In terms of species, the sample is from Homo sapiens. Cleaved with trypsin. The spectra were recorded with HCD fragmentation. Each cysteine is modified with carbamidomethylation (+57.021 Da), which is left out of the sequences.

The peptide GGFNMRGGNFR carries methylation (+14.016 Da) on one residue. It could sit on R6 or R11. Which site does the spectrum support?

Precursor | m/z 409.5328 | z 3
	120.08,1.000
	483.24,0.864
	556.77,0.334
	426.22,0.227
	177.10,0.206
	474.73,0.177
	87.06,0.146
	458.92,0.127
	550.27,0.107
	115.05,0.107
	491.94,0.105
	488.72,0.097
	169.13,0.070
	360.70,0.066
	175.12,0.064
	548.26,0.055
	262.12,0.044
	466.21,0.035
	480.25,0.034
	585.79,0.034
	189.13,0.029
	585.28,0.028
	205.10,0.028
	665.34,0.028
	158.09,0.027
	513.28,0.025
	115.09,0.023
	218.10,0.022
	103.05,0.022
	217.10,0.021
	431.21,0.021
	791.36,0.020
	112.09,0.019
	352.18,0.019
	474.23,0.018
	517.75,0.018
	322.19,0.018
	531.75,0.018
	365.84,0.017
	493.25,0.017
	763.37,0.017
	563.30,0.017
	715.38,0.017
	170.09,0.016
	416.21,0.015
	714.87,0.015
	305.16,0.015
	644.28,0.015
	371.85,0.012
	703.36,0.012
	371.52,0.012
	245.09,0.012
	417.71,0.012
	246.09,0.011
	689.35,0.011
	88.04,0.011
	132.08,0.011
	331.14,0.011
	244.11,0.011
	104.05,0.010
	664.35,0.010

Placement on R6 fits y1 at 175.12, y5 at 550.27 and b8 at 791.36; placement on R11 does not. The peptide is GGFNMR(me)GGNFR, with the modification on R6.

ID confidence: 99%
Fragment ions: {"87.06": "a2", "104.05": "M immonium", "112.09": "R-NH3 immonium", "115.05": "b2", "120.08": "F immonium", "158.09": "y1-NH3", "175.12": "y1", "177.10": "internal GF-CO", "205.10": "internal GF", "218.10": "internal NM-CO", "244.11": "b3-H2O", "246.09": "internal NM", "262.12": "b3", "305.16": "y2-NH3", "322.19": "y2", "352.18": "y6-NH3(2+)", "360.70": "y6(2+)", "371.52": "y9(3+)", "371.85": "y9(3+) isotope", "416.21": "internal NMR(me)", "417.71": "y7-NH3(2+)", "426.22": "y7(2+)", "474.73": "y8-NH3(2+)", "483.24": "y8(2+)", "493.25": "y4", "548.26": "y9-NH3(2+)", "550.27": "y5", "556.77": "y9(2+)", "585.28": "y10(2+)", "585.79": "y10(2+) isotope", "703.36": "y6-NH3", "763.37": "a8", "791.36": "b8"}